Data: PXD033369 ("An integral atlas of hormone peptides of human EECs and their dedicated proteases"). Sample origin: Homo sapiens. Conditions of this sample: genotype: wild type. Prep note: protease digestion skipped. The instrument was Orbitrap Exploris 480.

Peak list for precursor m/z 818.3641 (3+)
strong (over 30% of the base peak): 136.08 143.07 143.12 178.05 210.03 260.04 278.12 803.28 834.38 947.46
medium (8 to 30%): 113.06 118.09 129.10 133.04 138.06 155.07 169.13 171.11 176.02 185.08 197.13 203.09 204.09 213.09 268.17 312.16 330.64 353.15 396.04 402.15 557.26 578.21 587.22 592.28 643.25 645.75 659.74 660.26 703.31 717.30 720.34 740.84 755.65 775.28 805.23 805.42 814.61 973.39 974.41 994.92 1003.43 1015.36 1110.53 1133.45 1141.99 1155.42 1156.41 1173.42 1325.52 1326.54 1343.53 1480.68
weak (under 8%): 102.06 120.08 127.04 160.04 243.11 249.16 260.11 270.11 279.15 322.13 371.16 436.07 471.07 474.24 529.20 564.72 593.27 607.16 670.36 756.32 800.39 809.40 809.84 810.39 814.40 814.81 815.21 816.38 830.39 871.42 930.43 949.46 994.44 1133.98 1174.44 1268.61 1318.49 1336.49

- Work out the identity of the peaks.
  {"y1 +V": 118.09, "y2 +C[Carbamidomethyl]": 278.12, "y5 +KGE": 592.28, "y6 +Q": 720.34, "y7 +N": 834.38, "y8 +L": 947.46, "y8++": 474.24, "y9 +Y": 1110.53, "y11 +GT": 1268.61, "y13 +PD": 1480.68, "y13++": 740.84, "y20++": 1141.99, "b2 +AV": 171.11, "b3 +P": 268.17, "b9": 973.39, "b13": 1343.53, "y2-H2O": 260.11, "y6-NH3": 703.31, "y8-NH3": 930.43, "b13-H2O": 1325.52, "a2": 143.12, "int PDG": 270.11, "int PVD": 312.16, "int PDGT": 371.16, "int PVDGC[Carbamidomethyl]N": 643.25, "imm E": 102.06, "imm C(cam)": 133.04, "imm Y": 136.08}

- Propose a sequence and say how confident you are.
  AVPVDGC[Carbamidomethyl]NC[Carbamidomethyl]PDGTYLNQKGEC[Carbamidomethyl]V
How sure: good, 90%
Other contenders: none